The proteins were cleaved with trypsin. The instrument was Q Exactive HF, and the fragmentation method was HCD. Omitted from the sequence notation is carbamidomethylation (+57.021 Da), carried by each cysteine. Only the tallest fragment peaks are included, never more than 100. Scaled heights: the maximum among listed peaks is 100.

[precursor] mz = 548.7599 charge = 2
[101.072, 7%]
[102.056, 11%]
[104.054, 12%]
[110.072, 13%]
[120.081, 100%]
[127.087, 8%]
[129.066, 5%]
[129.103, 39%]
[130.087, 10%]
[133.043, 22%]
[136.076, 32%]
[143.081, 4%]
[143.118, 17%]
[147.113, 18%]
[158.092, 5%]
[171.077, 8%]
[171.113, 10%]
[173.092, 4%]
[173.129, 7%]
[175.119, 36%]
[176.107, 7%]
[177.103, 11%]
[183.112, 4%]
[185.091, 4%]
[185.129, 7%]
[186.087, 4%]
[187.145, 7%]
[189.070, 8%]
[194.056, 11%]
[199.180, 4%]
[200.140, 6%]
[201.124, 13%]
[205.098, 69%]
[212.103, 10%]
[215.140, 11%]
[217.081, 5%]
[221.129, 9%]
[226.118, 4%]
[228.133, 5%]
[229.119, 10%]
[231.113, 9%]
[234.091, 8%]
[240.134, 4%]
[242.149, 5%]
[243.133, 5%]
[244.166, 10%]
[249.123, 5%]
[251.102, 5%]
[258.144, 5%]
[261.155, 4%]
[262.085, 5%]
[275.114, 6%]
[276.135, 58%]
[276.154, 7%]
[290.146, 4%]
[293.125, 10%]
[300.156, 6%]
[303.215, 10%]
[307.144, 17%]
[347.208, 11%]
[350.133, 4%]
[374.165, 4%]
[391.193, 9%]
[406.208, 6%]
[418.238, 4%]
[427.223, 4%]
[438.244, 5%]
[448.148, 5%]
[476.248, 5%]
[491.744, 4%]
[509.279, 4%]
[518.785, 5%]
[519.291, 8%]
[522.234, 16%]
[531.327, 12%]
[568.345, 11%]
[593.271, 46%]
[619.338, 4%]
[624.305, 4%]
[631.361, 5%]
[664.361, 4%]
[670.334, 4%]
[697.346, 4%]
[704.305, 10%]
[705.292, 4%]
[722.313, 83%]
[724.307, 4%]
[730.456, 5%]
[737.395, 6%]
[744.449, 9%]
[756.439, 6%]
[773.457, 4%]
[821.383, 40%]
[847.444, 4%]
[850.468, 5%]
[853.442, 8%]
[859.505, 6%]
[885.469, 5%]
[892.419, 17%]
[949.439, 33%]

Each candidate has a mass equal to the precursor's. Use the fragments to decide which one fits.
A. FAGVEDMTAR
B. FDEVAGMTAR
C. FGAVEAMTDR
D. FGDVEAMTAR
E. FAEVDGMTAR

Candidate C.

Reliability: very strong
Peaks accounted for:
| m/z | ion |
|---|---|
| 101.072 | internal-GA-CO |
| 102.056 | imm E |
| 104.054 | imm M |
| 120.081 | imm F |
| 129.066 | internal-GA |
| 143.118 | internal-AV-CO |
| 158.092 | y1-NH3 |
| 171.113 | internal-AV |
| 175.119 | y1 |
| 177.103 | a2 |
| 201.124 | internal-VE-CO |
| 205.098 | b2 |
| 217.081 | internal-TD |
| 228.133 | internal-GAV |
| 229.119 | internal-VE |
| 276.135 | b3 |
| 290.146 | y2 |
| 300.156 | internal-AVE |
| 374.165 | y3-NH3 |
| 391.193 | y3 |
| 522.234 | y4 |
| 593.271 | y5 |
| 704.305 | y6-H2O |
| 705.292 | y6-NH3 |
| 722.313 | y6 |
| 821.383 | y7 |
| 892.419 | y8 |
| 949.439 | y9 |